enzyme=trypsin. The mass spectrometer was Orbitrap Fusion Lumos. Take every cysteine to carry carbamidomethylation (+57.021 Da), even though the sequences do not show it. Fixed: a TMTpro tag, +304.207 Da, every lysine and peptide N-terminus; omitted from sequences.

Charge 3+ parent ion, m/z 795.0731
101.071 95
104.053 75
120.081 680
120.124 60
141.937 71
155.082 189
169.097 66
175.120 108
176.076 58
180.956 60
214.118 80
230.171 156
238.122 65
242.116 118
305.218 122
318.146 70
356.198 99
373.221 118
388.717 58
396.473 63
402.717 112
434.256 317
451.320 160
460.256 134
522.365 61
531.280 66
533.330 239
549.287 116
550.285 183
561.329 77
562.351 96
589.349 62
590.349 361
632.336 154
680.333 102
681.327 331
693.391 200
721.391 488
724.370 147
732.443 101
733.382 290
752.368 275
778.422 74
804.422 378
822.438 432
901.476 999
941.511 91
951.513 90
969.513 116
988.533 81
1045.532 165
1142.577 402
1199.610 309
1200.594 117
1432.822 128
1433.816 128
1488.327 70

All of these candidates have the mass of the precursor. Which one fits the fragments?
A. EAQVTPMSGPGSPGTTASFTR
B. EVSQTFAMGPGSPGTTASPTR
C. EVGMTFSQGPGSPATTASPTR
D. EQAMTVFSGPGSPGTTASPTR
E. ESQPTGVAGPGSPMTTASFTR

C, i.e. EVGMTFSQGPGSPATTASPTR.

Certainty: secure
Fragment assignments: 101.071 [Imm-Q], 104.053 [Imm-M], 120.081 [Imm-F], 155.082 [int. GP], 169.097 [int. PA], 175.120 [y1], 242.116 [int. PGS], 305.218 [tag ion], 356.198 [y3-17], 373.221 [y3], 402.717 [y8^2+], 434.256 [b1], 460.256 [y4], 531.280 [y5], 533.330 [b2], 562.351 [a3], 590.349 [b3], 632.336 [y6], 693.391 [a4], 721.391 [b4], 733.382 [y7], 804.422 [y8], 822.438 [b5], 901.476 [y9], 941.511 [a6], 969.513 [b6], 1045.532 [y11], 1142.577 [y12], 1199.610 [y13]